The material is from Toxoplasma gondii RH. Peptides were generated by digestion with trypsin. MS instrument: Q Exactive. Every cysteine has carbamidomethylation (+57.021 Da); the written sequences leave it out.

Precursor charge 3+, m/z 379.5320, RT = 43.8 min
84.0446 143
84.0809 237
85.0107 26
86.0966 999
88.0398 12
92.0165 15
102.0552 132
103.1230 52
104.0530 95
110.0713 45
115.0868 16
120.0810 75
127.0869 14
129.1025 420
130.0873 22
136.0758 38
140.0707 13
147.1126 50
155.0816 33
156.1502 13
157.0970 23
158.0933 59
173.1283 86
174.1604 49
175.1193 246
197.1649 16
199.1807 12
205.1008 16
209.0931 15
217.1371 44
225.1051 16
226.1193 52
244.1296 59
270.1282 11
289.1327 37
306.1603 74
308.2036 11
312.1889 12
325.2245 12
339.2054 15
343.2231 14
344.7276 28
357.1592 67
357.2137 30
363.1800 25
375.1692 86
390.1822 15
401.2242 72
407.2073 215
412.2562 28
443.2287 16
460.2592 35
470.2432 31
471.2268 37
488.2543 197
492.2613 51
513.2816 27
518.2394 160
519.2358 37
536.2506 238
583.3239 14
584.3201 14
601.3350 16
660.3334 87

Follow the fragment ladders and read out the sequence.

Precursor at m/z 379.5320 and 3+, hence neutral mass 1135.574 Da.

y series, C-terminal residue first, counted from water plus a proton (19.018):
y1 175.1193: +156.1015 = R
y2 306.1603: +131.0410 = M
y3 407.2073: +101.0470 = T
y4 536.2506: +129.0433 = E
MH+ minus the last y ion: 600.33 = unidentified residues

b ladder as read from the N-terminus, with a proton (1.007) as the base:
b2 244.1296: +243.1223 = a gap, perhaps D + K, or R + S
b3 375.1692: +131.0396 = M
b4 488.2543: +113.0851 = L/I
b5 601.3350: +113.0807 = L/I

From these steps alone: [243.1223]MLLETMR. L = Leu or Ile.

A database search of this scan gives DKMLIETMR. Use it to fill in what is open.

DK weighs 243.122, for the gap of 243.1223.
Peptide mass: 1135.573 Da (calculated).

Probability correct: 98%
Ions assigned:
86.0966 → Imm-L/I
175.1193 → y1
536.2506 → y4
84.0809 → Imm-K-NH3
407.2073 → y3
488.2543 → b4
518.2394 → y4-H2O
84.0446 → Imm-E-H2O
102.0552 → Imm-E
104.0530 → Imm-M
375.1692 → b3
306.1603 → y2
357.1592 → b3-H2O
158.0933 → y1-NH3
244.1296 → b2
226.1193 → b2-H2O
289.1327 → y2-NH3
471.2268 → b4-NH3
460.2592 → a4
470.2432 → b4-H2O
601.3350 → b5
390.1822 → y3-NH3
583.3239 → b5-H2O
88.0398 → a1